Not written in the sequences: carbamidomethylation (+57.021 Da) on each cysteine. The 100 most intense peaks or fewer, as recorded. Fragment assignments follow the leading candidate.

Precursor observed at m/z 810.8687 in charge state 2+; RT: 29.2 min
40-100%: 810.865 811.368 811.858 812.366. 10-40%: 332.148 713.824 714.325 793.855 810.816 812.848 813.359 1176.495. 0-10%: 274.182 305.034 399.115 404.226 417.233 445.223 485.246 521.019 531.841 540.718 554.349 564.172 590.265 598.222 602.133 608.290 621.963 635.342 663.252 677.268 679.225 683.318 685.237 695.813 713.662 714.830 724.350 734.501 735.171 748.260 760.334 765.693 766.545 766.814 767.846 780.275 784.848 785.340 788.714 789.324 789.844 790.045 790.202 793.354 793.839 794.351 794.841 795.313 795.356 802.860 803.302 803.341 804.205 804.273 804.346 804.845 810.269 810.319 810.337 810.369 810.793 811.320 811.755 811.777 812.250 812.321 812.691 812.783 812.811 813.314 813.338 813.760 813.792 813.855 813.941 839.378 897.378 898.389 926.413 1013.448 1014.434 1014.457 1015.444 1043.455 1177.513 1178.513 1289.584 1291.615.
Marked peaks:
274.182	y2 +VR
724.350	y6
839.378	y7 +D
926.413	y8 +S
1013.448	y9 +S
1176.495	y10 +Y
1289.584	y11 +I
713.824	y12^2 +H
332.148	b3 +GHH
445.223	b4 +I
608.290	b5 +Y
897.378	b8 +SSD
590.265	b5-18
417.233	a4
810.865	parent^2
714.325	y12^2+i
714.830	y12^2+2i
811.368	parent^2+i
898.389	b8+i
1014.457	y9+i
Proposed peptides:
  GHHIYSSDSSFEVR - 0.99
Chemical formula: C70H101N21O24; Calculated monoisotopic mass: 1619.7328 Da; Precursor error: -6.2 ppm; Residues whose order the peaks leave open: G1-H2, S9-E12, V13-R14

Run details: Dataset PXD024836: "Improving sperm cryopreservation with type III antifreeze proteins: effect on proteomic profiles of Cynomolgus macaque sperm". Experimental condition: organism: Macaca fascicularis; material: sperm. enzyme=trypsin. For these measurements the instrument was timsTOF Pro.